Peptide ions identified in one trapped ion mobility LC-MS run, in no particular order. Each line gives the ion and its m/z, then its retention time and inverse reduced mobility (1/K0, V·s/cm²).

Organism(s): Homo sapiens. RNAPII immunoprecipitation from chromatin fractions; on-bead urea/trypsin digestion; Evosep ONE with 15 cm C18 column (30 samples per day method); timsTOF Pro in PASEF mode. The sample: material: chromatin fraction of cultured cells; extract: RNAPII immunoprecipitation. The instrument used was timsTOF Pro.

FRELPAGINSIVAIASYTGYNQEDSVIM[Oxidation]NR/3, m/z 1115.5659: 41.3 min, 1/K0 1.072
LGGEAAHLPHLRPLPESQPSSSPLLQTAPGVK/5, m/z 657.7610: 26.7 min, 1/K0 0.941
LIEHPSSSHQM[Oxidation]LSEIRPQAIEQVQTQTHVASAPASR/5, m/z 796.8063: 20.1 min, 1/K0 0.992
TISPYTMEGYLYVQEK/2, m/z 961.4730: 33.4 min, 1/K0 1.128
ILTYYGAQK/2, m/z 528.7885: 17.0 min, 1/K0 0.835
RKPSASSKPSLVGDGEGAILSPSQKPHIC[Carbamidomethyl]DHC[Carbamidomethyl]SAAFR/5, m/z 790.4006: 18.0 min, 1/K0 0.999
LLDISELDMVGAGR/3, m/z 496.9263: 36.6 min, 1/K0 0.820
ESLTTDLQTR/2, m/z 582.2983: 17.4 min, 1/K0 0.890
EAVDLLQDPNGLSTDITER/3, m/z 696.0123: 32.3 min, 1/K0 0.856
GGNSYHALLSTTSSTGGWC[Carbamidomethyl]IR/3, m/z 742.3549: 27.3 min, 1/K0 0.883
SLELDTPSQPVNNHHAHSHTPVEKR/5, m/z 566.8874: 10.2 min, 1/K0 0.822
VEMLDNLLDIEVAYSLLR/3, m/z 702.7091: 42.9 min, 1/K0 0.952
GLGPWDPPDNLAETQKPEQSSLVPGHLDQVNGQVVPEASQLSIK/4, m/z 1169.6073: 34.4 min, 1/K0 0.997
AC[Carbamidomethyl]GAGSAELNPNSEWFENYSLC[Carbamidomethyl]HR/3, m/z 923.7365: 29.9 min, 1/K0 1.027
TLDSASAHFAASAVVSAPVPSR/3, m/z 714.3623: 25.8 min, 1/K0 0.992
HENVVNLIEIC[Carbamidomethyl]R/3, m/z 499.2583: 26.7 min, 1/K0 0.782
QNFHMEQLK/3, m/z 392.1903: 14.8 min, 1/K0 0.737
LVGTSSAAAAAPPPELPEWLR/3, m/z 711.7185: 37.0 min, 1/K0 0.866
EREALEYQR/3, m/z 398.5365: 9.9 min, 1/K0 0.724
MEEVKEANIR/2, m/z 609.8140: 11.0 min, 1/K0 0.892
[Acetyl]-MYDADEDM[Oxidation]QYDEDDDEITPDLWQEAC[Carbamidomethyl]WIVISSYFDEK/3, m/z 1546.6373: 43.1 min, 1/K0 1.280
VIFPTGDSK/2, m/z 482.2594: 18.3 min, 1/K0 0.810
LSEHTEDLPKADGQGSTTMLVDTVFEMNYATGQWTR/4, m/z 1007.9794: 41.2 min, 1/K0 1.001